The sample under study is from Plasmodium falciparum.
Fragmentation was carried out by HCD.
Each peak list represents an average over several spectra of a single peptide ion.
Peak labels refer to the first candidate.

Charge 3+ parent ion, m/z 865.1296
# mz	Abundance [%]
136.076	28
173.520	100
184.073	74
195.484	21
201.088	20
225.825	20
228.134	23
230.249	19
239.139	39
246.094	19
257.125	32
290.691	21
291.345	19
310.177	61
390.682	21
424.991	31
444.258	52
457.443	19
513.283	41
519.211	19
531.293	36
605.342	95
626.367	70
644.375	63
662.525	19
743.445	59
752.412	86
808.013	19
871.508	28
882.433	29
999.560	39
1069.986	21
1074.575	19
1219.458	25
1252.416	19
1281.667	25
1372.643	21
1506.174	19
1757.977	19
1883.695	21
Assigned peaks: 605.342 -> y5; 752.412 -> y6; 1281.667 -> y11; 444.258 -> b3; 531.293 -> b4; 644.375 -> b5; 743.445 -> b6; 871.508 -> b7; 999.560 -> b8; 513.283 -> b4-18; 626.367 -> b5-18; 201.088 -> internal AE; 228.134 -> internal VQ; 257.125 -> internal QQ; 136.076 -> immonium Y
Proposed peptide: (itraq4)-DLASIVQQIAENSNTIFPIYGR
Confidence: strong, 90%
Alternatives: n/a
Modifications: an iTRAQ 4-plex tag on the N-terminus; Monoisotopic mass: 2592.3670 Da; Backbone bonds with an ion: 9 of 21; Residues whose order the peaks leave open: D1-A3, I9-E11, N12-I16, P18-R22